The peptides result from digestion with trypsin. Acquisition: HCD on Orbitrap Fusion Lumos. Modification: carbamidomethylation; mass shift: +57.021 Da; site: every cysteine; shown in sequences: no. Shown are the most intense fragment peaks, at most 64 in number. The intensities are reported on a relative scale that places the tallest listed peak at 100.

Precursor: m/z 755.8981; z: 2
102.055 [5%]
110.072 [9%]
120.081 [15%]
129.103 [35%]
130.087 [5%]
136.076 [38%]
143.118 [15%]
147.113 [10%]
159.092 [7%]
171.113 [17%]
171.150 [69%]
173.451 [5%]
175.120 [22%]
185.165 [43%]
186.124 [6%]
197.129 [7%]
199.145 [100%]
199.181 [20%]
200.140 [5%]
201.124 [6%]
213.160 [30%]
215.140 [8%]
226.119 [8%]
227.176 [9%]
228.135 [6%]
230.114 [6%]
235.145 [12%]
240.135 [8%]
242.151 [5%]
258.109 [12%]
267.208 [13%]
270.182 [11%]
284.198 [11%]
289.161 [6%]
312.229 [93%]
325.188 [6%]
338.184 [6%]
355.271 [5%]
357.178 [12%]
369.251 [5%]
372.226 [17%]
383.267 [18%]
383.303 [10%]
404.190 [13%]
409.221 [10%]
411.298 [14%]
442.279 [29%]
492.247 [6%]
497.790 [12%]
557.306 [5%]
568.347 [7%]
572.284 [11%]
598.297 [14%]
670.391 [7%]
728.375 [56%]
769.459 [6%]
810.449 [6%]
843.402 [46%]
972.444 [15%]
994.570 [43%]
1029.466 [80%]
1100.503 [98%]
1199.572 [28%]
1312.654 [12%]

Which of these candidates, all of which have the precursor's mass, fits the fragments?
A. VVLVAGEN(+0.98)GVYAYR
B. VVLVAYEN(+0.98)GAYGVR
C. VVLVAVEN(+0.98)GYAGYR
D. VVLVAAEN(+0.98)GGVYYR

Selected: A, VVLVAGEN(+0.98)GVYAYR. Tally of matched b and y ions: 14 for A, 8 for B, 9 for C and 9 for D.

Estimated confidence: confident
Matched peaks: 102.055 -> imm. E | 136.076 -> imm. Y | 143.118 -> internal-VA-CO | 171.113 -> internal-VA | 171.150 -> a2 | 175.120 -> y1 | 185.165 -> internal-VL-CO | 199.145 -> b2 | 213.160 -> internal-VL | 228.135 -> internal-VAG | 258.109 -> internal-AGE | 284.198 -> internal-LVA | 312.229 -> b3 | 338.184 -> y2 | 357.178 -> internal-VAGE | 383.267 -> internal-VLVA | 383.303 -> a4 | 409.221 -> y3 | 411.298 -> b4 | 572.284 -> y4 | 728.375 -> y6 | 843.402 -> y7 | 972.444 -> y8 | 1029.466 -> y9 | 1100.503 -> y10 | 1199.572 -> y11 | 1312.654 -> y12